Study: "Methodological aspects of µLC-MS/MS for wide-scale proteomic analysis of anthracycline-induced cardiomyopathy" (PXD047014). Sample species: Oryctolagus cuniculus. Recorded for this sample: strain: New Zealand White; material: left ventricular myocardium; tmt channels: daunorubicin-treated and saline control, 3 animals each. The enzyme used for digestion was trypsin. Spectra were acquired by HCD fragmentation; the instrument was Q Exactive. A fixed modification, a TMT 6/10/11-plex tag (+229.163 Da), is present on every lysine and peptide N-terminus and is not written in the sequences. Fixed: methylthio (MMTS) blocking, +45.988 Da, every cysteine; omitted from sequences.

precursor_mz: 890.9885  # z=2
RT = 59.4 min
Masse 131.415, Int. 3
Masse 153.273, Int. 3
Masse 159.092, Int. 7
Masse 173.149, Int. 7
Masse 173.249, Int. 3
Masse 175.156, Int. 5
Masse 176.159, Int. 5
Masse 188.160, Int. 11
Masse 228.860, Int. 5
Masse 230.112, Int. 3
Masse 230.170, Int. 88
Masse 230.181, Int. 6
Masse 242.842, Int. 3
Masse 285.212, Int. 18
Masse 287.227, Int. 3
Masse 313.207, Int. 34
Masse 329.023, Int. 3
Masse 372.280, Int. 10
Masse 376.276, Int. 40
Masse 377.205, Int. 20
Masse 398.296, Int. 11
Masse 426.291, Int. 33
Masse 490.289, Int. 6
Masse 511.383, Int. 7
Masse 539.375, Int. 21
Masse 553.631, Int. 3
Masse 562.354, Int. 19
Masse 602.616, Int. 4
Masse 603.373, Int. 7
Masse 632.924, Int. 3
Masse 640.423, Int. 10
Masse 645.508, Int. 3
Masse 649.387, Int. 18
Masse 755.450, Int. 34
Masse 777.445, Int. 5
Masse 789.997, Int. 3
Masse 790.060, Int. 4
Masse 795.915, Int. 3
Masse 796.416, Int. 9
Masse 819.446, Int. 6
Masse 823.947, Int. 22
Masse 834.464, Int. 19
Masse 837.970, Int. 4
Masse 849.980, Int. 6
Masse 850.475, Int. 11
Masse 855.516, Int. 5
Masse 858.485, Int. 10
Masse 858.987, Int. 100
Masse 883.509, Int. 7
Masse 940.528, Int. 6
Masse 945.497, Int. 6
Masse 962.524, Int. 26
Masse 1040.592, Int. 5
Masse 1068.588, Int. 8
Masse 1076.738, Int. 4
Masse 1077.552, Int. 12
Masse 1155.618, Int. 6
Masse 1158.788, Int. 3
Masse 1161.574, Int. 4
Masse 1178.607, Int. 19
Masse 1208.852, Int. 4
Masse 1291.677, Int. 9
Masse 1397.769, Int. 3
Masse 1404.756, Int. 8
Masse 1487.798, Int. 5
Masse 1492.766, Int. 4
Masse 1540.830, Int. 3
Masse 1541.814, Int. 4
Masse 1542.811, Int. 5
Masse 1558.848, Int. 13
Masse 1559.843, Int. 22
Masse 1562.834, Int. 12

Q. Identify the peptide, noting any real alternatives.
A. M(+15.99)LLTDQGQSWK (prob. 99%)

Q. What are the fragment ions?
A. y1 376.276, y2 562.354, y3 649.387, y4 777.445, y5 834.464, y6 962.524, y7 1077.552, y8 1178.607, y9 1291.677, y10 1404.756, b1 377.205, b2 490.289, b3 603.373, b5 819.446, y6-NH3 945.497, y8-NH3 1161.574, b2-CH4SO 426.291, b3-CH4SO 539.375, b4-CH4SO 640.423, b5-CH4SO 755.450, b6-CH4SO 883.509, b7-CH4SO 940.528, b8-CH4SO 1068.588, b9-CH4SO 1155.618, precursor-CH4SO++ 858.987, immonium W 159.092, tag ion 230.170